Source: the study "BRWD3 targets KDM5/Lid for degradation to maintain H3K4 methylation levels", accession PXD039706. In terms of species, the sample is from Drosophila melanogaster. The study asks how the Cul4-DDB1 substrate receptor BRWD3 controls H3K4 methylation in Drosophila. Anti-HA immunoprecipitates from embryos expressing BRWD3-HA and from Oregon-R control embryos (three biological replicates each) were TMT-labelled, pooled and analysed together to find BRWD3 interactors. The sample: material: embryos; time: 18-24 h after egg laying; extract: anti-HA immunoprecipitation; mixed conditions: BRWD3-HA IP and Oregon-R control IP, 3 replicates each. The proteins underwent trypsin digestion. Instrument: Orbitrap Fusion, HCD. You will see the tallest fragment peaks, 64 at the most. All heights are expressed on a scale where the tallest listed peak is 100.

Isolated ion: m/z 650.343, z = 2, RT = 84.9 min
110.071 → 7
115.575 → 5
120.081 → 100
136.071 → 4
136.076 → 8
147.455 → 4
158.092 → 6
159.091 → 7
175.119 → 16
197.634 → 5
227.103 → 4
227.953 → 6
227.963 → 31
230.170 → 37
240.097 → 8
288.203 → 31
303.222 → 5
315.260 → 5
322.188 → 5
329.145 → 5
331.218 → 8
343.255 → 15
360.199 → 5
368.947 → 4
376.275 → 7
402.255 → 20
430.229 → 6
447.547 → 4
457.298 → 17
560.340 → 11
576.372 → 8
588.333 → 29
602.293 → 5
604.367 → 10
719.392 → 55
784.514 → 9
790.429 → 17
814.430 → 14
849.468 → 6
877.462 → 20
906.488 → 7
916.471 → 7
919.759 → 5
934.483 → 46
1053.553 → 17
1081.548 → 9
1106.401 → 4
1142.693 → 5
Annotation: F immonium at 120.081, whole tag at 230.170, a1 at 315.260, b1 at 343.255, b2 at 457.298, a3 at 576.372, b3 at 604.367, b4 at 719.392, b5 at 790.429, a6 at 849.468, b6 at 877.462, a7 at 906.488, b7-H2O at 916.471, b7 at 934.483, a8 at 1053.553, b8 at 1081.548
Ranking:
1) [+229.1629]-INFDASGFIS (prob. 99%)
Chemical formula: C57[13C]4H91N12[15N]O18 | Intensity explained: 56% | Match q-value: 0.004